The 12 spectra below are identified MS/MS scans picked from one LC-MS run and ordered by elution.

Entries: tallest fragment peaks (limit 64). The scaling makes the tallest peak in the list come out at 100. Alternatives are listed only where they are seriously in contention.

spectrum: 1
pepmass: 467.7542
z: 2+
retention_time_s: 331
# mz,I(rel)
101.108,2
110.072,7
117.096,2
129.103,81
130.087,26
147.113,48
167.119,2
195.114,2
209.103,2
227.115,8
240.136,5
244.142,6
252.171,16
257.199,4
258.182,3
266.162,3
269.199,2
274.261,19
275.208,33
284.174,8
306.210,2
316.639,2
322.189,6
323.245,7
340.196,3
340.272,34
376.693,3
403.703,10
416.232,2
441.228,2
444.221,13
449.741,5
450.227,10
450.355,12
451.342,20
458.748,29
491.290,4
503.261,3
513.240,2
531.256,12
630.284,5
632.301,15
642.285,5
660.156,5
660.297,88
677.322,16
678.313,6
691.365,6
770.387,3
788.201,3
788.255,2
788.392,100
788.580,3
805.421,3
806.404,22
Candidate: SRAESEKK (prob. 99%)
Modifications: none
Molecular formula: C37H67N13O15
Assignments:
788.392: b7
660.297: b6
129.103: y1-18
147.113: y1
275.208: y2
458.748: precursor-18(2+)
130.087: y1-17
632.301: a6
444.221: b4
531.256: b5
227.115: b2-17
244.142: b2
691.365: y6
642.285: b6-18
491.290: y4
257.199: y2-18
770.387: b7-18
503.261: a5
258.182: y2-17
101.108: imm K
513.240: b5-18

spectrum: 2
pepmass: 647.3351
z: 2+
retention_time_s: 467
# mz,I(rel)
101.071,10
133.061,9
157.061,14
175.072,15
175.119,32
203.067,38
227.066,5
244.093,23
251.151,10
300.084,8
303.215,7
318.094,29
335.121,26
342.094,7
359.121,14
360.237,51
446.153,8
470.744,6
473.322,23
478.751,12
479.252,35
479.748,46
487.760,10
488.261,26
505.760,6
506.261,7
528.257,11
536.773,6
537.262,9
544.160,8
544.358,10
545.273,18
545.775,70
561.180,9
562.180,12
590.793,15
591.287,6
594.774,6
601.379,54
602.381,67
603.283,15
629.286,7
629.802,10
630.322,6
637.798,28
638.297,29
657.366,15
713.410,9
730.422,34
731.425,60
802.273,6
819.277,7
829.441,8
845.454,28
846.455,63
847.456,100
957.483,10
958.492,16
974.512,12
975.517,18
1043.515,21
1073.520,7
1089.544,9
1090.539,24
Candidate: LHGVDDPEQKR (prob. 90%)
Modifications: none
Molecular formula: C54H88N18O19
Assignments:
175.119: y1
1043.515: y9
590.793: y10(2+)
657.366: y5
251.151: b2
101.071: imm Q
303.215: y2
Likely interfering peptide: SDDQDEGAIGKR/2 at m/z 645.80, with b2 203.067, b3 318.094, y3 360.237, b4 446.153, y4 473.322, y5 544.358, b5 561.180, y6 601.379, y7 730.422, y8 845.454

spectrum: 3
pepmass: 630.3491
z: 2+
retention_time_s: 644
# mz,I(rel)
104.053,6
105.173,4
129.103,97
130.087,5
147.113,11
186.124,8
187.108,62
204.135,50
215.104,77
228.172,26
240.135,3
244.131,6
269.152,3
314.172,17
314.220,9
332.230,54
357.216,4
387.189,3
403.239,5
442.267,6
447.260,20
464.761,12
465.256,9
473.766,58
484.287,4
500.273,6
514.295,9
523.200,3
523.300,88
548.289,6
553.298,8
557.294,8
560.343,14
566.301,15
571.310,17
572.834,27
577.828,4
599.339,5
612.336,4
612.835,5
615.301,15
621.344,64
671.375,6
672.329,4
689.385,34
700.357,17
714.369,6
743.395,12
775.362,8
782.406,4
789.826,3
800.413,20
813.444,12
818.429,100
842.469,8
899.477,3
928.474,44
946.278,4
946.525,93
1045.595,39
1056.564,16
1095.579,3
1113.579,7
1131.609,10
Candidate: DVVKEEIDKGK (prob. 99%)
Modifications: none
Molecular formula: C54H94N14O20
Assignments:
818.429: y7
129.103: y1-18
946.525: y8
523.300: y9(2+)
215.104: b2
621.344: precursor-18(2+)
187.108: a2
473.766: y8(2+)
332.230: y3
204.135: y2
928.474: b8
1045.595: y9
689.385: y6
572.834: y10(2+)
228.172: internal VK
800.413: y7-18
447.260: y4
700.357: b6
314.172: b3
571.310: b5
1056.564: b9
560.343: y5
464.761: y8-18(2+)
813.444: b7
147.113: y1
514.295: y9-18(2+)
465.256: y8-17(2+)
314.220: y3-18
553.298: b5-18
557.294: b10(2+)
186.124: y2-18
1113.579: b10
548.289: b10-18(2+)
500.273: internal KEEI
671.375: y6-18
244.131: internal DK
442.267: b4
130.087: y1-17
357.216: internal VKE
1095.579: b10-18
387.189: internal KEE

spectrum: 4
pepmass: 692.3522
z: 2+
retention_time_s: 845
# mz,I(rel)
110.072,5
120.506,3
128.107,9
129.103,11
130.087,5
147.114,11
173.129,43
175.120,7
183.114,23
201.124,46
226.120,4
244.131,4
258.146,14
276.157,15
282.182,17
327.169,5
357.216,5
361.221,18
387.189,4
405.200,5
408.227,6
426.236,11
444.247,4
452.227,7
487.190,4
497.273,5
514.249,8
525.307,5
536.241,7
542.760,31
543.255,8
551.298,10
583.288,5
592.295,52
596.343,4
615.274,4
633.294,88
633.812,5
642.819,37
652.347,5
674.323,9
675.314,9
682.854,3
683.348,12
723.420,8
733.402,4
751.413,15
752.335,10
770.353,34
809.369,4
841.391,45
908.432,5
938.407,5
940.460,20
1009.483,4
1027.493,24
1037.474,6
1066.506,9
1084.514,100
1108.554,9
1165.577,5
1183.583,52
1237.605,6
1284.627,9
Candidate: VTVGSVAHPMEEK (prob. 99%)
Modifications: none
Molecular formula: C59H98N16O20S
Assignments:
1084.514: y10
633.294: y5
592.295: y11(2+)
1183.583: y11
201.124: b2
841.391: y7
173.129: a2
642.819: y12(2+)
770.353: y6
542.760: y10(2+)
1027.493: y9
183.114: b2-18
940.460: y8
282.182: b3-18
751.413: b8
276.157: y2
258.146: y2-18
683.348: precursor-18(2+)
129.103: y1-18
426.236: b5-18
147.114: y1
1108.554: b11
1284.627: y12
1066.506: y10-18
514.249: y9(2+)
723.420: a8
536.241: y4
1237.605: b12
583.288: y11-18(2+)
525.307: b6-18
633.812: y12-18(2+)
130.087: y1-17
357.216: b4
405.200: y3
110.072: imm H
1165.577: y11-18
733.402: b8-18
596.343: b7-18
387.189: y3-18
226.120: internal VGS-18
444.247: b5
244.131: internal VGS
1009.483: y9-18
487.190: internal PMEE

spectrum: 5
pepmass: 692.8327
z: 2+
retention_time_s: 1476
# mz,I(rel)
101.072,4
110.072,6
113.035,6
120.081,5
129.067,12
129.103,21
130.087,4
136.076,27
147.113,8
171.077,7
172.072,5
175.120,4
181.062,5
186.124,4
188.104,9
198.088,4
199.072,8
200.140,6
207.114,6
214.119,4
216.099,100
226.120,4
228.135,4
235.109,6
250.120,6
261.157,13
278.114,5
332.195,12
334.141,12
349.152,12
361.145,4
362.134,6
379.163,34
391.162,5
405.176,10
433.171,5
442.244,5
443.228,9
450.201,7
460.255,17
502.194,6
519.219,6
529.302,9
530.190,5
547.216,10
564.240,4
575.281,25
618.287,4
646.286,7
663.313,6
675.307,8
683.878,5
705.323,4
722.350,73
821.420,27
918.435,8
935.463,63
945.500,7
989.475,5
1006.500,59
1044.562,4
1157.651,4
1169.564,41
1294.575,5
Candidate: TNYANVFDQANK (prob. 99%)
Modifications: none
Molecular formula: C60H89N17O21
Assignments:
216.099: b2
722.350: y6
935.463: y8
1006.500: y9
1169.564: y10
379.163: b3
821.420: y7
136.076: imm Y
575.281: y5
129.103: y1-18
460.255: y4
261.157: y2
349.152: internal NYA
332.195: y3
547.216: b5-17
443.228: y4-17
188.104: a2
918.435: y8-17
147.113: y1
199.072: b2-17
646.286: b6-17
450.201: b4
663.313: b6
250.120: internal NY-28
207.114: internal YA-28
362.134: b3-17
235.109: internal YA
989.475: y9-17
433.171: b4-17
391.162: internal FDQ
278.114: internal NY
120.081: imm F
442.244: y4-18
186.124: internal NV-28
130.087: y1-17
214.119: internal NV
564.240: b5
198.088: b2-18
705.323: y6-17
101.072: imm Q

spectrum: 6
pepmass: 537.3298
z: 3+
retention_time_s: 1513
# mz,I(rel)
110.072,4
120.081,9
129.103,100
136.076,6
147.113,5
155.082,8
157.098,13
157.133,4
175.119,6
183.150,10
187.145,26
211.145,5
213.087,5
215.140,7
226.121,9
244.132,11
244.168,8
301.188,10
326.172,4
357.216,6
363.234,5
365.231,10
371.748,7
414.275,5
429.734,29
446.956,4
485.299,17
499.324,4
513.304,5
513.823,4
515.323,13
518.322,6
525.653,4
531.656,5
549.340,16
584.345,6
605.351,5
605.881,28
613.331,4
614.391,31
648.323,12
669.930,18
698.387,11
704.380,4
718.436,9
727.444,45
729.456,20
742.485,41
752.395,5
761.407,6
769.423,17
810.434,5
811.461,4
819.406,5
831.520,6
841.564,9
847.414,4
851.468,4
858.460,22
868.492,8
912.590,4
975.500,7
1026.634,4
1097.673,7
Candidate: GVDKLANAVKVTLGPK (prob. 99%)
Modifications: none
Molecular formula: C72H128N20O21
Assignments:
129.103: a2
727.444: y14(2+)
742.485: y7
614.391: y6
605.881: y12(2+)
187.145: internal TL-28
669.930: y13(2+)
769.423: b8
485.299: y14(3+)
549.340: y11(2+)
515.323: y5
157.098: b2
244.132: a3
698.387: b7
301.188: y3
718.436: y14-18(2+)
868.492: b9
244.168: y2
155.082: internal GP
215.140: internal TL
371.748: y7(2+)
1097.673: y11
584.345: b6
518.322: y15(3+)
357.216: internal DKL
363.234: y7-17(2+)
752.395: b8-17
531.656: precursor-17(3+)
414.275: y4
513.304: b5
147.113: y1
1026.634: y10
851.468: b9-17
513.823: y10(2+)
446.956: y13(3+)
912.590: y9

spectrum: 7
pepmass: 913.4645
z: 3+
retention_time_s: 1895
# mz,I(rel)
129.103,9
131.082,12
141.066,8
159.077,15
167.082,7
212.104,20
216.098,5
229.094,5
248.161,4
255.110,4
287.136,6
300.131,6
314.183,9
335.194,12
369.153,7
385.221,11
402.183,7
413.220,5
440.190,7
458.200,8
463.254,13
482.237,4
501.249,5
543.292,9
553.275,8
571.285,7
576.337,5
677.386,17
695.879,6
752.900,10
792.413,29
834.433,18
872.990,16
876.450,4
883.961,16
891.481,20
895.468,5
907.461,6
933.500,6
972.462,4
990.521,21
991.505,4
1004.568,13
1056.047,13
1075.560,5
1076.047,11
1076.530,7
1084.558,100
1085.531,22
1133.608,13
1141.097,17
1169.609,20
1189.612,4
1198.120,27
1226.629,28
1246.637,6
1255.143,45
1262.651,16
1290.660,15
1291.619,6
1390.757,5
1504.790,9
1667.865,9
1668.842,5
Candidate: ASAGGGGIGMNVVYNKEELVDTIQSTK (prob. 99%)
Modifications: none
Molecular formula: C116H192N32O42S
Assignments:
1084.558: y19(2+)
1255.143: y24(2+)
792.413: y7
1226.629: y23(2+)
1198.120: y22(2+)
990.521: y17(2+)
212.104: b3-18
1169.609: y21(2+)
891.481: y8
834.433: y14(2+)
1141.097: y20(2+)
677.386: y6
1262.651: y11
883.961: y15(2+)
1290.660: y25(2+)
159.077: b2
1004.568: y9
463.254: y4
1056.047: y18(2+)
1133.608: y10
335.194: y3
131.082: a2
1076.047: y19-17(2+)
752.900: y13(2+)
543.292: a8
129.103: y1-18
1667.865: y14
1504.790: y13
458.200: b7
553.275: b8-18
141.066: b2-18
440.190: b7-18
402.183: internal GMNV
571.285: b8
933.500: y16(2+)
287.136: b4
695.879: y12(2+)
907.461: precursor-18(3+)
1246.637: y24-17(2+)
576.337: y5
1390.757: y12
229.094: internal GGGG
216.098: internal QS
1189.612: y22-17(2+)
248.161: y2
972.462: b12

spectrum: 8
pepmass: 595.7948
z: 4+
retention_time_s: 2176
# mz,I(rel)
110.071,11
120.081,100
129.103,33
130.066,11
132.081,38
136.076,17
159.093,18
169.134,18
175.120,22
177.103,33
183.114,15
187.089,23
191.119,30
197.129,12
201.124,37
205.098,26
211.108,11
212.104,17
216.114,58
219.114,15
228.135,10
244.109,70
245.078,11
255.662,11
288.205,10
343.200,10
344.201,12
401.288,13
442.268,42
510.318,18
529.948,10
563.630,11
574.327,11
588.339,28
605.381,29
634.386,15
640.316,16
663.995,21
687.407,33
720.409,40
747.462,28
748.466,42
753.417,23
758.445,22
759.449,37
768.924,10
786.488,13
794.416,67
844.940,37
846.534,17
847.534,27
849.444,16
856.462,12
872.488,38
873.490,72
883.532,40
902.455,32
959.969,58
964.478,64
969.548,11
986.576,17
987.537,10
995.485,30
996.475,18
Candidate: GWFADDTPARFEAYGWHVVR (prob. 90%)
Modifications: none
Molecular formula: C112H150N30O29
Assignments:
120.081: imm F
244.109: b2
794.416: y13(2+)
216.114: a2
959.969: y16(2+)
844.940: y14(2+)
902.455: y15(2+)
995.485: y17(2+)
753.417: y6
175.120: y1
663.995: y17(3+)
159.093: imm W
510.318: y4
136.076: imm Y
640.316: y16(3+)
563.630: y14(3+)
110.071: imm H
255.662: y4(2+)
529.948: y13(3+)

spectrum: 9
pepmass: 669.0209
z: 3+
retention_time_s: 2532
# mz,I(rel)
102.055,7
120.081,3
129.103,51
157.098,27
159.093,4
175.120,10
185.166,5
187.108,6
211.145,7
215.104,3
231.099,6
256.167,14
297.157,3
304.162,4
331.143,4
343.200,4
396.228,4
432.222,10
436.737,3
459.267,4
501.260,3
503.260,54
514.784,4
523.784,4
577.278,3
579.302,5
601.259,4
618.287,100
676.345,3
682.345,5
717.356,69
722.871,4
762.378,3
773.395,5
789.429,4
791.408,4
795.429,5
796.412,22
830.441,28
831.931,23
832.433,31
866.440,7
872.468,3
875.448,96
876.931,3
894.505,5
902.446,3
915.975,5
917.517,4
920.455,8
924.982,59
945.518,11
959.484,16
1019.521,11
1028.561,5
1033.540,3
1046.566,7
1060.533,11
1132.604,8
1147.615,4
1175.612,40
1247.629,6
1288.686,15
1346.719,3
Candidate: GVVSAFRDITELVDAQER (prob. 99%)
Modifications: none
Molecular formula: C86H141N25O30
Assignments:
618.287: y5
875.448: y15(2+)
717.356: y6
924.982: y16(2+)
503.260: y4
129.103: a2
1175.612: b11
832.433: b8
830.441: y7
157.098: b2
831.931: y14(2+)
796.412: y13(2+)
959.484: y8
1288.686: b12
256.167: b3
1060.533: y9
945.518: b9
175.120: y1
432.222: y3
1046.566: b10
866.440: y15-18(2+)
102.055: imm E
187.108: internal VS
231.099: internal TE
1028.561: b10-18
579.302: b11-18(2+)
915.975: b17(2+)
722.871: y12(2+)
396.228: b5-18
343.200: b4
304.162: y2
514.784: b10-18(2+)
523.784: b10(2+)
601.259: y5-17
1147.615: a11
120.081: imm F
215.104: internal VD

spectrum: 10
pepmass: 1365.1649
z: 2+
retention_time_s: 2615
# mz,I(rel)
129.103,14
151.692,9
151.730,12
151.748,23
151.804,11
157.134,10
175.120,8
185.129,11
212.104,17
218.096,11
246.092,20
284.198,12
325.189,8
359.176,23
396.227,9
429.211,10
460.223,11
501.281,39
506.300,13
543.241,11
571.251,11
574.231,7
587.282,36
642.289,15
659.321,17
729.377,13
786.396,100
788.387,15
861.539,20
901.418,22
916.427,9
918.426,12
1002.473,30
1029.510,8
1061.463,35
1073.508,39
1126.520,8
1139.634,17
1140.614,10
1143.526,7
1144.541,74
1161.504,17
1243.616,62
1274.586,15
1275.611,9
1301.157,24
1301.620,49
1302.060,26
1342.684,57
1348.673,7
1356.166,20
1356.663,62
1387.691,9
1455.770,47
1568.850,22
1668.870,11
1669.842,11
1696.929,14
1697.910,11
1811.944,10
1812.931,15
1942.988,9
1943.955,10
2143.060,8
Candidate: SREVDEMVDTALEDYDRQVAFLK (prob. 90%)
Modifications: none
Molecular formula: C117H185N31O42S
Assignments:
1243.616: y21(2+)
1356.663: precursor-17(2+)
587.282: b5
1061.463: b9
861.539: y7
1356.166: precursor-18(2+)
1139.634: y9
129.103: y1-18
1668.870: y14
1126.520: b19(2+)
2143.060: y18
Likely interfering peptide: NMITGAAQMDGAIIVVAATDGPMPQTR/2 at m/z 1365.18, with y1 175.120, b2 246.092, b3 359.176, y4 501.281, b7 659.321, y6 729.377, y7 786.396, b9 918.426, y9 1002.473, y10 1073.508, y13 1342.684, b14 1387.691, y14 1455.770, y15 1568.850, y17 1696.929, y18 1811.944, y19 1942.988

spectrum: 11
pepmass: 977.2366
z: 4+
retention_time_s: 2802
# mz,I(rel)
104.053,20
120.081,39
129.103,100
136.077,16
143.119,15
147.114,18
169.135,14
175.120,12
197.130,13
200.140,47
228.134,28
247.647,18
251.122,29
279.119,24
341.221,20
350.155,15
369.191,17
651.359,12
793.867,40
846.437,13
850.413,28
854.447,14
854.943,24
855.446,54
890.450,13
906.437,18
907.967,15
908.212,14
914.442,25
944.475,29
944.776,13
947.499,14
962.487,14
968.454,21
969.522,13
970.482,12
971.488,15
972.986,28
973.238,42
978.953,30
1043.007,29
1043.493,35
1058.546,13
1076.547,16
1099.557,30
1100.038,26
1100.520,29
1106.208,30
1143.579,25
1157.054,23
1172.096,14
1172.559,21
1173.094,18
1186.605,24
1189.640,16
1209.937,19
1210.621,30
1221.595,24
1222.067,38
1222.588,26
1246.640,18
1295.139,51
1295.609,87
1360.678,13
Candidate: MFAKLENLELKFEDLEQQLSSAEVFNDQDRYR (prob. 90%)
Modifications: none
Molecular formula: C172H265N45O57S
Assignments:
973.238: precursor-17(4+) 13C
793.867: y13(2+)
120.081: imm F
944.475: y31(4+)
1043.007: y17(2+)
251.122: a2
850.413: y14(2+)
972.986: precursor-17(4+)
1143.579: y28(3+)
914.442: y15(2+)
854.943: b14(2+)
279.119: b2
1157.054: y19(2+)
104.053: imm M
1209.937: y30(3+)
906.437: y22(3+)
247.647: y3(2+)
369.191: y5(2+)
1076.547: b9
1189.640: b10
136.077: imm Y
350.155: b3
947.499: b8
846.437: b14-17(2+)
1058.546: b9-18
175.120: y1

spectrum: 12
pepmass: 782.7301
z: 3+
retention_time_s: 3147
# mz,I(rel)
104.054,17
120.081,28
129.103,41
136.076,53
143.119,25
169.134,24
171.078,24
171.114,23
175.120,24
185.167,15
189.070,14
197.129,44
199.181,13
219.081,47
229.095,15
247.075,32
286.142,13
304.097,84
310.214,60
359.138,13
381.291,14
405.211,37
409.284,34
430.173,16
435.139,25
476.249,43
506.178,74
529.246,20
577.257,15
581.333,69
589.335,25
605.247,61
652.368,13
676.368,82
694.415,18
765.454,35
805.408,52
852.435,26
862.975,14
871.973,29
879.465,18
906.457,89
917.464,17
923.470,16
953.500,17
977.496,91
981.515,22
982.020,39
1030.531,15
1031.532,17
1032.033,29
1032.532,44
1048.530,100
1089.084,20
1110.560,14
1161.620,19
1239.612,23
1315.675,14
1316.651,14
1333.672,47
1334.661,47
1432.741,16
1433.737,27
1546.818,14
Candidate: DMGMAVPVLVGDIAATESIATER (prob. 99%)
Modifications: none
Molecular formula: C99H168N26O35S2
Assignments:
1048.530: y10
977.496: y9
906.457: y8
304.097: b3
676.368: y6
506.178: b5
581.333: internal PVLVGD
605.247: b6
310.214: internal PVL
805.408: y7
219.081: a2
1333.672: y13
197.129: internal VP
476.249: y4
405.211: y3
409.284: internal VPVL
247.075: b2
1433.737: y14 13C
435.139: b4
143.119: internal AV-28
589.335: y5
175.120: y1
169.134: internal VP-28
171.114: internal AV
1161.620: y11
104.054: imm M
1031.532: y10-18 13C
1432.741: y14
1030.531: y10-18
1316.651: y13-17
189.070: internal MG
286.142: internal GDI

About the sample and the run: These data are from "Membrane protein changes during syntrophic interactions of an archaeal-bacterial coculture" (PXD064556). The study's record names Nitratidesulfovibrio vulgaris str. Hildenborough and Methanococcus maripaludis S2. Recorded for this sample: material: whole cells; medium: CCMA medium, anaerobic, 37 °C; time: stationary phase. The enzyme used for digestion was trypsin. The mass spectrometer used was Orbitrap Exploris 480, with HCD as the fragmentation method.